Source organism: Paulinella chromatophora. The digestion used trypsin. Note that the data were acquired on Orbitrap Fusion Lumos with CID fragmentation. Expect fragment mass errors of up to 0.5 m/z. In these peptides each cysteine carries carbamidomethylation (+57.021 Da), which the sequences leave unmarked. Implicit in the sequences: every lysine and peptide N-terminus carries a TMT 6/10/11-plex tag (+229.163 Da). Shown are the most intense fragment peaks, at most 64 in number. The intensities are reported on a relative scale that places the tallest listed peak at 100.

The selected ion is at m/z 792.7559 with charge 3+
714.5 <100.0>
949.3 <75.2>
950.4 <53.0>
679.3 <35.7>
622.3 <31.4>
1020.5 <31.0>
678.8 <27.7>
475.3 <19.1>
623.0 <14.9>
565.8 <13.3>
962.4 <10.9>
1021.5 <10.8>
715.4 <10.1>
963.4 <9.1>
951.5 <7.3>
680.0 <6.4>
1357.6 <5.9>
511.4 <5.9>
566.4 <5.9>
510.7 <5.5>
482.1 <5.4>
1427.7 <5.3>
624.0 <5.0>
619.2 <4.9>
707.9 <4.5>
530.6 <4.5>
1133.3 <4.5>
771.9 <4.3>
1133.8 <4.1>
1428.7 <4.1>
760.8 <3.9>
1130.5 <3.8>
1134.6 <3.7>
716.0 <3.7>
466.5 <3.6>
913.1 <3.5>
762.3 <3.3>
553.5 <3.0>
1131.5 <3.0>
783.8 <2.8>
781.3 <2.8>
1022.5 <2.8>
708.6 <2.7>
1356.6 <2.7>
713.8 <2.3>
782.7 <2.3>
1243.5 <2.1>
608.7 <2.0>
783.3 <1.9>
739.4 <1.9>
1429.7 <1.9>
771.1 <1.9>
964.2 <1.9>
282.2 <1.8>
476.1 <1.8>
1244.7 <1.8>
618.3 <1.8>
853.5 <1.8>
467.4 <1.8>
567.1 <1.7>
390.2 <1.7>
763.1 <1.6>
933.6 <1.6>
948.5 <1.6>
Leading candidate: ELFSQQPALIAPGGNAYTNR (99%)
Mods: only the fixed ones; Formula: C103[13C]4H167N28[15N]O32; Theoretical neutral mass: 2375.2436 Da; Mass error: +0.9 ppm; Cleavages seen: 7 of 19; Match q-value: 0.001; Residues the ladder does not order: E1-F3, S4-Q5, P7-A8, P12-R20
Ions assigned:
- y9++, 475.3
- y10++, 510.7
- b8++, 565.8
- b3+, 619.2
- b9++, 622.3
- b10++, 679.3
- y14++, 707.9
- b11++, 714.5
- y15++, 771.9
- y9+, 949.3
- y9+ 13C, 950.4
- b6+, 962.4
- y10+, 1020.5
- y10+ 13C, 1021.5
- b8+, 1130.5
- b8+ 13C, 1131.5
- b9+, 1243.5
- b9+ 13C, 1244.7
- b10+, 1356.6
- b11+, 1427.7
- b11+ 13C, 1428.7